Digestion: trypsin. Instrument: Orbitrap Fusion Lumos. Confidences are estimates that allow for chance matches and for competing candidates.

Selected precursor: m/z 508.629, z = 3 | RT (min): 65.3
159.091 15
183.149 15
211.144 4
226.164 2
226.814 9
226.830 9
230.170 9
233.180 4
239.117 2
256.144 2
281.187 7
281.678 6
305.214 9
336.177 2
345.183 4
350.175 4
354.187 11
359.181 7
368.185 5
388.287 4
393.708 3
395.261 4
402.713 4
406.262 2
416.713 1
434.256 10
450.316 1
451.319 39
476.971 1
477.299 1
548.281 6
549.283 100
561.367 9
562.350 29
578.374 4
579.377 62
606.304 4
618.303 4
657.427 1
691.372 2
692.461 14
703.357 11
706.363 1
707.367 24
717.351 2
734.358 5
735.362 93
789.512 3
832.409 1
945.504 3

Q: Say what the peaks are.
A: 451.319 is y1 +K(tmtpro); 226.164 is y1^2+; 579.377 is y2 +Q; 692.461 is y3 +I; 789.512 is y4 +P; 395.261 is y4^2+; 434.256 is b1 +(tmtpro)-E; 549.283 is b2 +D; 735.362 is b3 +W; 832.409 is b4 +P; 945.504 is b5 +I; 561.367 is y2-H2O; 562.350 is y2-NH3; 281.678 is y2-NH3^2+; 717.351 is b3-H2O; 406.262 is a1; 707.367 is a3; 183.149 is int PI-CO; 211.144 is int PI; 159.091 is W immonium; 305.214 is intact tag

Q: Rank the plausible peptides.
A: (tmtpro)-EDWPIQK(tmtpro)
P(correct): 99%

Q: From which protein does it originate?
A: Threonine--tRNA ligase (thrS, Q6MML0), residues 143 to 149.

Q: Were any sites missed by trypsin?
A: Zero.

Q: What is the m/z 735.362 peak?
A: m/z 735.362: b3, the first 3 residues (EDW), charge 1+.